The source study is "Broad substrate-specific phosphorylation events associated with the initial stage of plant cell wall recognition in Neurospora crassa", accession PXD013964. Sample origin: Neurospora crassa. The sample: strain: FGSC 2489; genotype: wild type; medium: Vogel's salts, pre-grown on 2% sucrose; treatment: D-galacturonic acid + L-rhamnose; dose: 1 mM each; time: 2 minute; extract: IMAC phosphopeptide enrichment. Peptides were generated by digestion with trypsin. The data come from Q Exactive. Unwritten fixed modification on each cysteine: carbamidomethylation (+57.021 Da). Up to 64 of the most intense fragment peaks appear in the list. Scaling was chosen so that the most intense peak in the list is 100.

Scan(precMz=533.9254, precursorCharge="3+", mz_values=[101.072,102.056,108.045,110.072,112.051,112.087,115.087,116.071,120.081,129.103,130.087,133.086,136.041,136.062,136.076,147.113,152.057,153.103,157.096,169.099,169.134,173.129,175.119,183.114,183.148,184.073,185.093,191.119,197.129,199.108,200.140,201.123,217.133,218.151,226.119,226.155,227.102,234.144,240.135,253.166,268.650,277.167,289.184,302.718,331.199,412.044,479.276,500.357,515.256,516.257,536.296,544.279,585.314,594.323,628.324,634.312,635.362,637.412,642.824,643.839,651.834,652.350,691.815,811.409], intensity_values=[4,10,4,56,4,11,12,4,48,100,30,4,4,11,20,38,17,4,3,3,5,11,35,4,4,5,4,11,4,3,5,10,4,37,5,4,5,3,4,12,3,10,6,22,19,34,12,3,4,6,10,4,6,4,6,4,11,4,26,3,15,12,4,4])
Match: LRHEVPRS[Phospho]PDDAK (99%)
Molecular formula: C64H107N22O24P; Error: -1.4 ppm; Explained intensity: 49%; Bonds covered: 5 of 12; Protein match: IDC1 protein (ham-5, V5IN79); Location: 499-511; Taxon: Neurospora crassa; Neutral mass: 1598.754 Da
Annotated peaks:
imm(E) 102.056
imm(H) 110.072
imm(R-NH3) 112.087
y1-H2O 129.103
y1-NH3 130.087
y1 147.113
y2-H2O 200.140
y2-NH3 201.123
y2 218.151
b2-NH3 253.166
b4(2+) 268.650
b8-H3PO4(2+) 479.276
b4 536.296
b10-H3PO4(2+) 585.314
b10(2+) 634.312
b5 635.362
b11-H3PO4(2+) 642.824
b11(2+) 691.815